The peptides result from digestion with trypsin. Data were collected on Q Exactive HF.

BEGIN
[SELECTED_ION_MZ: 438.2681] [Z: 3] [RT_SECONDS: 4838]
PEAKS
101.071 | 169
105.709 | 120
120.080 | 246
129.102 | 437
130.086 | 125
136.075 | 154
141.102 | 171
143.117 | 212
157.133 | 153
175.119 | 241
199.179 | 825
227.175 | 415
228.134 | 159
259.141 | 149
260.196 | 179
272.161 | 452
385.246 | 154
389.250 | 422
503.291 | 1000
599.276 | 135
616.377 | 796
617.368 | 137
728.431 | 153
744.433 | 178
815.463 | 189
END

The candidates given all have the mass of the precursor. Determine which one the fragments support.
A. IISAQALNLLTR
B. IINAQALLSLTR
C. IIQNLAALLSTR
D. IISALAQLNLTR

The answer is D, IISALAQLNLTR. Looking at matched b and y ions, we get 5 for A, 3 for B, 2 for C and 8 for D.

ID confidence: secure
Peak assignments:
- 101.071: Imm-Q
- 175.119: y1
- 199.179: a2
- 227.175: b2
- 228.134: int LN
- 259.141: y2-NH3
- 272.161: int ISA
- 385.246: b4
- 389.250: y3
- 503.291: y4
- 616.377: y5
- 744.433: y6
- 815.463: y7